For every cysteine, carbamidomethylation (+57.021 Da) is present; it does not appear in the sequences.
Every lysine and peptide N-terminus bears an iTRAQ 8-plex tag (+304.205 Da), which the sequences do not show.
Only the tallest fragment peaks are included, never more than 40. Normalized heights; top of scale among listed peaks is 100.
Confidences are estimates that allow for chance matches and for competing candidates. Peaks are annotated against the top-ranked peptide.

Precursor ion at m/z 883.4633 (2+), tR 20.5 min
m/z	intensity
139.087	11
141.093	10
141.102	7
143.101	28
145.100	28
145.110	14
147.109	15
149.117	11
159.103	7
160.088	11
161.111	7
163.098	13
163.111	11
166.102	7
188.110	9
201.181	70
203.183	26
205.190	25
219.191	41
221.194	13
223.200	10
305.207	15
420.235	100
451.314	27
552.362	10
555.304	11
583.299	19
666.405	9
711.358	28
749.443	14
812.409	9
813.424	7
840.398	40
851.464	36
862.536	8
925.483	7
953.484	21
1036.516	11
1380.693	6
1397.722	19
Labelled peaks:
- y1 +K, 451.314
- y2 +T, 552.362
- y3 +N, 666.405
- b1 +D, 420.235
- b2 +Y, 583.299
- b3 +Q, 711.358
- b4 +E, 840.398
- b5 +L, 953.484
- y4-CH4SO, 749.443
- b6-CH4SO, 1036.516
- a2, 555.304
- a4, 812.409
- a5, 925.483
- precursor-CH4SO(2+), 851.464
Proposed peptide: DYQELM[Oxidation]NTK (0.99)
Chemical formula: C62[13C]14H124N18[15N]2O25S | Calculated mass: 1764.9178 Da | Error: -3.2 ppm

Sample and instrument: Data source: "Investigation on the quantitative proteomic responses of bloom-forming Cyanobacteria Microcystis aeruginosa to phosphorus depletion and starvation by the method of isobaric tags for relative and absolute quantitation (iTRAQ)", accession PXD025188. The sample material stems from Microcystis aeruginosa. Recorded for this sample: strain: FACHB-905; material: cells; medium: BG-11 with varied phosphorus; time: 7 days; mixed conditions: phosphorus 5.4 mg/L (2 replicates), 0.054 mg/L (3 replicates), 0 mg/L (3 replicates); fraction: SCX fraction 7. The protease here was trypsin. MS instrument: Q Exactive HF | fragmentation: HCD.